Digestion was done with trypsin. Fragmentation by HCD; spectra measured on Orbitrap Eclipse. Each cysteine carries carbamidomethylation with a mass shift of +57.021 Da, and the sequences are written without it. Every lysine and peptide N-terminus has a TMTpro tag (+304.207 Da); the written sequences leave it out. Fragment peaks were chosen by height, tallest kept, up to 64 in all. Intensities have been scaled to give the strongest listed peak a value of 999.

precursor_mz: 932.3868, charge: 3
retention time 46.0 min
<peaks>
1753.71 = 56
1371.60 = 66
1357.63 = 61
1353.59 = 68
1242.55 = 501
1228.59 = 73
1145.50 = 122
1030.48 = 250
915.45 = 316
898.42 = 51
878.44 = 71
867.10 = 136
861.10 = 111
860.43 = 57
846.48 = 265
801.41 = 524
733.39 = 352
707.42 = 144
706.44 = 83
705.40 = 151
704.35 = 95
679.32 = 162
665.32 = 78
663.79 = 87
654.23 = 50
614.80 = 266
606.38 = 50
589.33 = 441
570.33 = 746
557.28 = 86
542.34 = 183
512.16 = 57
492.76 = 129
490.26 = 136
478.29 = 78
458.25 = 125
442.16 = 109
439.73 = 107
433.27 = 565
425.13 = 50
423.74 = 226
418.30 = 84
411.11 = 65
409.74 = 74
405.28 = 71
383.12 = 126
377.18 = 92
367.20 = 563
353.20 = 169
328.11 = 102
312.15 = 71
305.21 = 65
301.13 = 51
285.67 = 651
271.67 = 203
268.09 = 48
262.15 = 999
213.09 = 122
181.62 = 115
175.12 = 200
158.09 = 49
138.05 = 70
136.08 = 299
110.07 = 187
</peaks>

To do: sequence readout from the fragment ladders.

Precursor record: m/z 932.3868 | charge 3+ | neutral mass 2794.139 Da.

From a start of water plus a proton (19.018), the y ions read from the C-terminal end:
y1 175.12: +156.10 = R
y2 262.15: +87.03 = S
y3 377.18: +115.03 = D
y4 490.26: +113.08 = L/I
y5 589.33: +99.07 = V
y6 704.35: +115.02 = D
y7 801.41: +97.06 = P
y8 915.45: +114.04 = N
y9 1030.48: +115.03 = D
y10 1145.50: +115.02 = D
y11 1242.55: +97.05 = P
y12 1371.60: +129.05 = E
Step from the last y ion to MH+: 1423.55 = an unassigned stretch

b ladder as read from the N-terminus, with a proton (1.007) as the base:
b1 433.27: +432.26 = Q with the terminal +304.21
b2 570.33: +137.06 = H
b3 733.39: +163.06 = Y
b4 846.48: +113.09 = L/I

From b 846.48, y 1371.60 and the neutral mass: 578.07 = an unassigned stretch

Sequence with mass gaps: QHYL[578.07]EPDDNPDVLDSR. Leu and Ile weigh the same, so both are written L.

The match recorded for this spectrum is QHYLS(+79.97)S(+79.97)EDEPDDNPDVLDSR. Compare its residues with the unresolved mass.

S(+79.97)S(+79.97)ED accounts for the 578.07 gap (calc. 578.066).
Total: 2794.133 Da calculated, 2794.139 Da from the precursor.

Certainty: 0.99
Peak identities: immonium H = 110.07, immonium Y = 136.08, y1-NH3 = 158.09, y1 = 175.12, internal PD = 213.09, y2 = 262.15, b2(2+) = 285.67, internal HY = 301.13, cleaved tag = 305.21, internal PDV = 312.15, internal PDD = 328.11, b3(2+) = 367.20, y3 = 377.18, a1 = 405.28, b4(2+) = 423.74, b1 = 433.27, internal PDDN = 442.16, b5-H3PO4(2+) = 458.25, y4 = 490.26, a2 = 542.34, b2 = 570.33, y5 = 589.33, internal PDDNPD = 654.23, b8-H3PO4(2+) = 663.79, y6 = 704.35, a3 = 705.40, b3 = 733.39, y7 = 801.41, b4 = 846.48, y8-NH3 = 898.42, y8 = 915.45, y9 = 1030.48, y10 = 1145.50, y11 = 1242.55, y12-H2O = 1353.59, y12 = 1371.60